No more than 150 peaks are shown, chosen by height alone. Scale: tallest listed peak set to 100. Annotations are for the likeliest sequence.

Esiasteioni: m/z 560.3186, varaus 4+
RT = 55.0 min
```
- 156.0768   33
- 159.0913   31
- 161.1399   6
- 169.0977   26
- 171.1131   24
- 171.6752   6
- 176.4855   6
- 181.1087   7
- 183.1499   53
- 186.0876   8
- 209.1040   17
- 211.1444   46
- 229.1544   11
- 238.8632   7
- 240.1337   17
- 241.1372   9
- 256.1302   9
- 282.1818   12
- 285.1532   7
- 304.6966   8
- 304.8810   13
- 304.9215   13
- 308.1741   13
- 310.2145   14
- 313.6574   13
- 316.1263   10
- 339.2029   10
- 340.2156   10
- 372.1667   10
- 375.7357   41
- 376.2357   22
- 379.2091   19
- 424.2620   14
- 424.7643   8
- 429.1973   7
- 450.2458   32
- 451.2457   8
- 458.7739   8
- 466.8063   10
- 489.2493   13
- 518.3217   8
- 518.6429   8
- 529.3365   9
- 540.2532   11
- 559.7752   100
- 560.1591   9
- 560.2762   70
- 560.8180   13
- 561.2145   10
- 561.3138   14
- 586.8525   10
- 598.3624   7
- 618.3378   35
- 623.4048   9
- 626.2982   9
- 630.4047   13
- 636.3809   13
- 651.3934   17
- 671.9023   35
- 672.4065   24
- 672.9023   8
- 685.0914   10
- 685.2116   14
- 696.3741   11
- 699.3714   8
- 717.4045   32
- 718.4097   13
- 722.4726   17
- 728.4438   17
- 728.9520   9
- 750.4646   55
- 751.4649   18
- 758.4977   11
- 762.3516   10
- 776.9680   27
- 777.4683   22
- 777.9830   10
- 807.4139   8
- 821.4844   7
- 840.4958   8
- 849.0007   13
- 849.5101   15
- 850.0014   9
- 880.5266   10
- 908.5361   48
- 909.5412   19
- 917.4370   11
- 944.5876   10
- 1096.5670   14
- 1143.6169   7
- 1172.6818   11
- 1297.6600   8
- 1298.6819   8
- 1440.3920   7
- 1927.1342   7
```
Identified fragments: 630.4047 (y5), 758.4977 (y6), 944.5876 (y7), 529.3365 (y8^2), 1172.6818 (y9), 586.8525 (y9^2), 636.3809 (y10^2), 671.9023 (y11^2), 728.4438 (y12^2), 776.9680 (y13^2), 518.3217 (y13^3), 849.0007 (y15^2), 171.1131 (b2), 285.1532 (b3), 840.4958 (y15-NH3^2), 282.1818 (int(PLA)), 372.1667 (int(NAW)), 159.0913 (Imm-W), 672.4065 (y11^2 isotope), 672.9023 (y11^2 2nd isotope), 728.9520 (y12^2 isotope), 777.4683 (y13^2 isotope), 849.5101 (y15^2 isotope)
Candidates, best first:
1. GLNAWGSPLAVDLWKKKRAQ (secure, 99%)
Calculated monoisotopic mass: 2237.2433 Da
Explained intensity: 22%
Bonds covered: 12 of 19
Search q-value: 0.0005
Neutral mass: 2237.245 Da

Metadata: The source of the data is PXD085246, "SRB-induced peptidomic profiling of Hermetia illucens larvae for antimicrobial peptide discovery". Species: Hermetia illucens. The study looks for antimicrobial peptides that black soldier fly larvae make when challenged with the sulfate-reducing bacterium Desulfovibrio vulgaris. Fifth-instar larvae injected with D. vulgaris were compared with untreated control larvae by peptidomics, and upregulated peptides were screened as antimicrobial candidates. The sample: material: whole larvae; time: fifth-instar larvae, 24 h after challenge; treatment: untreated control; extract: 8 M urea lysate, ultrafiltration filtrate (peptides). A protease was not used on the sample before the peptides were measured. Note that the data were acquired on Q Exactive HF-X with HCD fragmentation.